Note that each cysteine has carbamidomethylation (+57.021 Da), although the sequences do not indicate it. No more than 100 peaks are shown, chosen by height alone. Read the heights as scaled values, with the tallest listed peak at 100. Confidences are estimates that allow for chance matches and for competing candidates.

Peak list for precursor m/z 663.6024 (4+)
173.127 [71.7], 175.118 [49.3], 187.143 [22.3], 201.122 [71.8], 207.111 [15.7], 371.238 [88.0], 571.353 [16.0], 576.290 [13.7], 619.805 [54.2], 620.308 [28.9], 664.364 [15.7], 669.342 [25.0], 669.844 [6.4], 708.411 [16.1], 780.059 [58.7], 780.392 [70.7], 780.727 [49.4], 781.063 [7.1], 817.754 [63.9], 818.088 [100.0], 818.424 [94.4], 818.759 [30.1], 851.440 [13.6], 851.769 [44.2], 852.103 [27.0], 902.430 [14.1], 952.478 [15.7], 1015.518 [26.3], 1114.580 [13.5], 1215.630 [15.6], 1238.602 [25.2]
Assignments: y1 at 175.118, y3 at 371.238, y5 at 571.353, y6 at 708.411, y8 at 952.478, y10^2 at 576.290, y11 at 1238.602, y11^2 at 619.805, y12^2 at 669.342, y21^3 at 780.059, y22^3 at 817.754, y23^3 at 851.440, b2 at 201.122, b11 at 1215.630, a2 at 173.127, y11^2 isotope at 620.308, y12^2 isotope at 669.844, y21^3 isotope at 780.392, y21^3 2nd isotope at 780.727, y21^3 3rd isotope at 781.063, y22^3 isotope at 818.088, y22^3 2nd isotope at 818.424, y22^3 3rd isotope at 818.759
Putative peptide: VTIGFRPESLDVVSAQDEHSIPVR
Confidence: near certain
Mods: none
Theoretical neutral mass: 2650.3715 Da
Precursor error: +3.4 ppm
Matched intensity: 85%

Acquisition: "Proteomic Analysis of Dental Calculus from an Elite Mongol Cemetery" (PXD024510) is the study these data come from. Conditions of this sample: organism: Homo sapiens; material: dental calculus (archaeological); extract: SP3 protein extraction, trypsin digest. Peptides were produced with trypsin as the protease. The measurements were made on Q Exactive.